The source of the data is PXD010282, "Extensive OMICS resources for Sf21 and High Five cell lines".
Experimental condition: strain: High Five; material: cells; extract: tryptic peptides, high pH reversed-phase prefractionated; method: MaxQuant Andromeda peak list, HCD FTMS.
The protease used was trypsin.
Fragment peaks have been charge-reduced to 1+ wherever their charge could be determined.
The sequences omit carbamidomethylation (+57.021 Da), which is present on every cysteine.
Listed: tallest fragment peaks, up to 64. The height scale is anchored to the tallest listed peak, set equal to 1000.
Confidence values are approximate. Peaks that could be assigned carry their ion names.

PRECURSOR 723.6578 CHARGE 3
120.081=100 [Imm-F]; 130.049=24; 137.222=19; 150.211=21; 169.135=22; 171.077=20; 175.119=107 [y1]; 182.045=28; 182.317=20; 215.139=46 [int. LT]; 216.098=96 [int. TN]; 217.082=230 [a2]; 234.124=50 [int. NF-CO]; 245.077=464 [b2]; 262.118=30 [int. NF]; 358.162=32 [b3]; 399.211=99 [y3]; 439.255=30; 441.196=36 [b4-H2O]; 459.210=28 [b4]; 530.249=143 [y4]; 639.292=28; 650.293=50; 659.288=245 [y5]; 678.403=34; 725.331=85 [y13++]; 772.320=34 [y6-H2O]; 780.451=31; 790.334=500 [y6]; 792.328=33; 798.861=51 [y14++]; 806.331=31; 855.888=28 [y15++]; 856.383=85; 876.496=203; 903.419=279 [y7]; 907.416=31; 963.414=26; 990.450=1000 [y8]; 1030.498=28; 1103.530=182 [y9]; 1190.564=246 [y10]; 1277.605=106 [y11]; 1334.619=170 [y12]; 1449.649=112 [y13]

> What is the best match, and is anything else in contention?
1) N[Deamidated]ELTNFDGSSISLMEMSHR (confidence 98%)

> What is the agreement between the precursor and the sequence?
Referenced to the computed m/z of 723.6577, the error is +0.1 ppm.

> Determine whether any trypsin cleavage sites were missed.
Zero missed sites.

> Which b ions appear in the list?
b2, b3 and b4.

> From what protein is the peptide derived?
Phosphoserine aminotransferase (LOC113500574, A0A7E5W997, Trichoplusia ni), residues 24 to 42.